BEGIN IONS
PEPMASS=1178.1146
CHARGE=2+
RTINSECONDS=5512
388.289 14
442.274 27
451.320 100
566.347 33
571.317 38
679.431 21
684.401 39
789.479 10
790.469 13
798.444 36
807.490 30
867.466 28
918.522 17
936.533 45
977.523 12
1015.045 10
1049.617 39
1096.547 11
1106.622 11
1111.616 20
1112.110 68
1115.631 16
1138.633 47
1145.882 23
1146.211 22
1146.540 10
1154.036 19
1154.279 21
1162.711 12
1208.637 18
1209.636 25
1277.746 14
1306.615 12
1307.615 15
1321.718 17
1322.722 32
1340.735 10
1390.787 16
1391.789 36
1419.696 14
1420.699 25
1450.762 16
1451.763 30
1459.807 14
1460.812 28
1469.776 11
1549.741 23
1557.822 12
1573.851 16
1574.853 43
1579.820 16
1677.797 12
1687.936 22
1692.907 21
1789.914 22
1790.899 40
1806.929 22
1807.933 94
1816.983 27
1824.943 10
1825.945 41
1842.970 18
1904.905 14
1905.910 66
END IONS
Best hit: (+304.21)-HEINS(+79.97)NNIIEQLDK(+304.21)
Est. probability: 0.99
Could also be: -
Mods: a TMTpro tag on the N-terminus, phosphorylation on S5 and a TMTpro tag on K14 | Intensity explained: 42% | Backbone bonds with an ion: 12 of 13 | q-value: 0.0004 | From protein: Uncharacterized protein (PF3D7_1207000, Q8I5X5) | Residues whose order the peaks leave open: none
Marked peaks: 442.274 (b1) | 451.320 (y1) | 566.347 (y2) | 571.317 (b2) | 679.431 (y3) | 684.401 (b3) | 789.479 (y4-H2O) | 790.469 (y4-NH3) | 798.444 (b4) | 807.490 (y4) | 867.466 (b5-H3PO4) | 918.522 (y5-H2O) | 936.533 (y5) | 1049.617 (y6) | 1162.711 (y7) | 1208.637 (b8-H3PO4) | 1209.636 (b8-H3PO4 isotope) | 1306.615 (b8) | 1307.615 (b8 isotope) | 1321.718 (b9-H3PO4) | 1390.787 (y9) | 1419.696 (b9) | 1450.762 (b10-H3PO4) | 1459.807 (y10-H3PO4) | 1573.851 (y11-H3PO4) | 1806.929 (b13-H3PO4) | 1904.905 (b13)

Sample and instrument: Source organism: Plasmodium falciparum 3D7. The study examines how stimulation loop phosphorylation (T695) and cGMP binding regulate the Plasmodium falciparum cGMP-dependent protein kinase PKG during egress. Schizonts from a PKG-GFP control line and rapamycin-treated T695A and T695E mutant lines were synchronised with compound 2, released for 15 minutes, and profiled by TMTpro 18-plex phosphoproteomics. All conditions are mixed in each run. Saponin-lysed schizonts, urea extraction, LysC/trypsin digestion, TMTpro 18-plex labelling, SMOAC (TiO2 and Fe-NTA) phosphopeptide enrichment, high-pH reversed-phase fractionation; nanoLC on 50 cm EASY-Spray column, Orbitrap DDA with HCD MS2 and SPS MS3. Recorded for this sample: strain: 3D7; material: schizonts; treatment: compound 2 for 2 h then washout for 15 min; extract: phosphopeptides (SMOAC TiO2 and Fe-NTA), high pH reversed-phase fraction; tmt mix: PKG-GFP control, pkg T695A and pkg T695E lines (rapamycin treated), 3 biological x 2 technical replicates; fraction: 4. Proteins were digested with trypsin. Instrument used: Orbitrap Eclipse. Fragmentation used: CID.